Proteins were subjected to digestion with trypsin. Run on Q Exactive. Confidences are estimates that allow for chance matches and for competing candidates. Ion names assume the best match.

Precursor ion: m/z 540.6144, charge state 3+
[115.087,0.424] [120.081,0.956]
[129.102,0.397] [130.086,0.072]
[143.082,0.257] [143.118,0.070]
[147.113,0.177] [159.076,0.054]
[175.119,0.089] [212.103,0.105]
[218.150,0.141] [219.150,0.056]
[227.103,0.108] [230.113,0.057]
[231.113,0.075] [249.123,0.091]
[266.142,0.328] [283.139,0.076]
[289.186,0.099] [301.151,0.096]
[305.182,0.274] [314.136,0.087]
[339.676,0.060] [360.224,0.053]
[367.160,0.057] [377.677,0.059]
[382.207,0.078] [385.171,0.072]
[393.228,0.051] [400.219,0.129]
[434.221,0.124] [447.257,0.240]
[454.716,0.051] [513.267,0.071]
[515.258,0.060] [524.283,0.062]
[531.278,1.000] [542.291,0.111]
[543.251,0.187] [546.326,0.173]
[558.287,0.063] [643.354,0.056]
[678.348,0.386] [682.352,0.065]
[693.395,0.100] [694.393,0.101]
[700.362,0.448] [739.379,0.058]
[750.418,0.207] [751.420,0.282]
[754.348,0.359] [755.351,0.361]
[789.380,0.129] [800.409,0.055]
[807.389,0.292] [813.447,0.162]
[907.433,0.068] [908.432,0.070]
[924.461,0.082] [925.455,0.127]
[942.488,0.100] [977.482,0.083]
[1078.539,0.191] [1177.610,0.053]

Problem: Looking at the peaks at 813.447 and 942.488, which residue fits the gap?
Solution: That is a gap of 129.041, so it matches glutamate (E) (residue mass 129.043).

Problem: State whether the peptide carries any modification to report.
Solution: No reportable modification.

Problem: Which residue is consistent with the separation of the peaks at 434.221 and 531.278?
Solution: With a residue mass of 97.053, proline (P) matches the gap of 97.057.

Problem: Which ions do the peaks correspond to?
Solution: [(147.113, "y1"), (218.150, "y2"), (305.182, "y3"), (434.221, "y4"), (531.278, "y5"), (266.142, "y5^2"), (678.348, "y6"), (339.676, "y6^2"), (807.389, "y7"), (1078.539, "y10"), (1177.610, "y11"), (739.379, "y14^2"), (143.082, "b2"), (542.291, "b6"), (700.362, "b8"), (813.447, "b9"), (942.488, "b10"), (129.102, "y1-H2O"), (130.086, "y1-NH3"), (513.267, "y5-H2O"), (789.380, "y7-H2O"), (524.283, "b6-H2O"), (682.352, "b8-H2O"), (925.455, "b10-NH3"), (115.087, "a2"), (159.076, "int TG"), (227.103, "int PE"), (301.151, "int GDK"), (314.136, "int PES"), (385.171, "int PESA"), (400.219, "int GDKV"), (120.081, "immonium F")]

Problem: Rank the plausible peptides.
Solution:
* AAGDKVTGIEFPESAK | firm

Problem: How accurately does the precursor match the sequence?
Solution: Calculated m/z 540.6140 implies an error of +0.7 ppm.

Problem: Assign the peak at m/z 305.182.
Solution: The annotation at m/z 305.182 is y3, which stands for the last 3 residues (SAK), charge 1+.